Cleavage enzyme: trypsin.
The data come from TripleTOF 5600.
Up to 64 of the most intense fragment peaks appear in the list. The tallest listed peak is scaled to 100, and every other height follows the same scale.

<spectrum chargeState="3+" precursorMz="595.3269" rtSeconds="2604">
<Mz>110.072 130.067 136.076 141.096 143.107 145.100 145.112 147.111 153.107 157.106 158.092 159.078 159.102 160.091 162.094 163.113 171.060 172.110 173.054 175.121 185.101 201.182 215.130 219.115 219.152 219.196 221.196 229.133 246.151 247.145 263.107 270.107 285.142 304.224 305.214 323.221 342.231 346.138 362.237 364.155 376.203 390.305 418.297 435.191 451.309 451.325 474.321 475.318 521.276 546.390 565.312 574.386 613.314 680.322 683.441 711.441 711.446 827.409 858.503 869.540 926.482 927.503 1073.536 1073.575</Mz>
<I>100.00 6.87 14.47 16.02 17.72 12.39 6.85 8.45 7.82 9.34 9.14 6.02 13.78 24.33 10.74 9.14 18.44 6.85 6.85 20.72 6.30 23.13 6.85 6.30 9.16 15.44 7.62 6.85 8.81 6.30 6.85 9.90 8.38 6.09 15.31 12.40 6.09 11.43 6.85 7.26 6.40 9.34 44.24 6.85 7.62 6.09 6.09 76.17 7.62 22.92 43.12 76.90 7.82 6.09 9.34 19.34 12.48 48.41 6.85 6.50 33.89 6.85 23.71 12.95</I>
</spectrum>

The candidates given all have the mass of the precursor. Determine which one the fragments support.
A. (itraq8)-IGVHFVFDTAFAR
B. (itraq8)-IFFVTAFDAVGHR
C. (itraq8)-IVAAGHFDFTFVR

(itraq8)-IGVHFVFDTAFAR (A). Matching b and y ions: 10 for A, 3 for B and 2 for C.

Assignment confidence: near certain, 99%
Fragment annotation: 110.072 [immonium H], 574.386 [b3], 475.318 [b2], 827.409 [y7], 418.297 [b1], 565.312 [y5], 926.482 [y8], 1073.536 [y9], 546.390 [a3], 175.121 [y1], 305.214 [whole tag], 711.446 [b4], 390.305 [a1], 158.092 [y1-NH3], 229.133 [y2-NH3], 435.191 [int FDTA], 858.503 [b5], 376.203 [y3-NH3], 219.115 [int AF], 247.145 [int FV]